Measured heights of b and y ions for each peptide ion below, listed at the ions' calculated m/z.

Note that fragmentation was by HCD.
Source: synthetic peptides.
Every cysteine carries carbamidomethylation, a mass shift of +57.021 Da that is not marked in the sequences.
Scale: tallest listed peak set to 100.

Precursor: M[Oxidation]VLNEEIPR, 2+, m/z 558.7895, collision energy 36
• (870.468, 100%) = y7+
• (757.384, 70%) = y6+
• (272.172, 44%) = y2+
• (247.111, 38%) = b2+
• (385.256, 23%) = y3+
• (514.298, 23%) = y4+
• (643.341, 22%) = y5+
• (360.195, 21%) = b3+
• (175.119, 10%) = y1+
• (969.536, 10%) = y8+
• (603.281, 2%) = b5+

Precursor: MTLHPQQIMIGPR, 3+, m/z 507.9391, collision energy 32
• (573.318, 100%) = y5+
• (442.277, 81%) = y4+
• (1039.572, 54%) = y9+
• (329.193, 49%) = y3+
• (836.408, 42%) = b7+
• (695.885, 32%) = y12++
• (686.402, 26%) = y6+
• (418.708, 20%) = b7++
• (520.289, 18%) = y9++
• (588.819, 18%) = y10++
• (483.238, 17%) = b4+
• (949.492, 17%) = b8+
• (708.350, 15%) = b6+
• (814.460, 13%) = y7+
• (233.095, 10%) = b2+
• (272.172, 7%) = y2+
• (175.119, 6%) = y1+
• (1080.533, 6%) = b9+
• (354.679, 5%) = b6++
• (475.250, 5%) = b8++
• (942.519, 5%) = y8+
• (645.361, 4%) = y11++
• (221.642, 2%) = y4++
• (287.163, 2%) = y5++
• (597.312, 1%) = b10++
• (1176.631, 1%) = y10+

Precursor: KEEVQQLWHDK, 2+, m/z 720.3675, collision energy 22
• (647.315, 100%) = b10++
• (656.320, 81%) = y10++
• (585.278, 35%) = y4+
• (262.140, 32%) = y2+
• (399.199, 31%) = y3+
• (1182.590, 28%) = y9+
• (855.457, 27%) = b7+
• (1041.536, 23%) = b8+
• (698.362, 20%) = y5+
• (954.479, 20%) = y7+
• (1178.595, 20%) = b9+
• (1311.633, 20%) = y10+
• (591.799, 17%) = y9++
• (1053.548, 15%) = y8+
• (147.113, 13%) = y1+
• (826.421, 13%) = y6+
• (1293.622, 13%) = b10+
• (589.801, 11%) = b9++
• (614.314, 11%) = b5+
• (387.187, 9%) = b3+
• (486.256, 9%) = b4+
• (742.373, 8%) = b6+